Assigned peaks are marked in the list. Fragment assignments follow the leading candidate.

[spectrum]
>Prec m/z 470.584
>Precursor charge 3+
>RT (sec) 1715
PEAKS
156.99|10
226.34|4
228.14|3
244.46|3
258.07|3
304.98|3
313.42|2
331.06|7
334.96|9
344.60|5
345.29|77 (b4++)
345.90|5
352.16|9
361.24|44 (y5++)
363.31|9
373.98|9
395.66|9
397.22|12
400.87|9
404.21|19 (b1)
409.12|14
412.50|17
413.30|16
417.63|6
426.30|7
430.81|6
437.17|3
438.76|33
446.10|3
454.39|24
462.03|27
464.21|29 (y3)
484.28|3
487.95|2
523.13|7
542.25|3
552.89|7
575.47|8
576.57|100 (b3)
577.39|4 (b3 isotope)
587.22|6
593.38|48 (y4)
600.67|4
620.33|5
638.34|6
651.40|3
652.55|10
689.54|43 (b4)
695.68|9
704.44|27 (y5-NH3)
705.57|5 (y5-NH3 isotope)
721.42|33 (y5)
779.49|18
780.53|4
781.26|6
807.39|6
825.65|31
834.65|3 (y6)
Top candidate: [TMTpro]-VTALQEEC[Carbamidomethyl]R [almost certain]
Modified residues: a TMTpro tag on the N-terminus and carbamidomethylation on C8 | Chemical formula: C52[13C]7H101N15[15N]2O20S | Calculated mass: 1408.7305 Da | Share of listed intensity explained: 51% | Bond coverage: 5 of 8 | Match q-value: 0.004

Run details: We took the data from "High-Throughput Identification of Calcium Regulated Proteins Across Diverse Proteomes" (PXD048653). Sample from Homo sapiens. Experimental condition: strain: HEK293T; material: cell lysate, soluble fraction after heating; treatment: thermal gradient 42-62 °C (PISA). Cleavage enzyme: trypsin. Acquisition: CID on Orbitrap Eclipse. Fragment masses are of low resolution, good to about 0.5 m/z.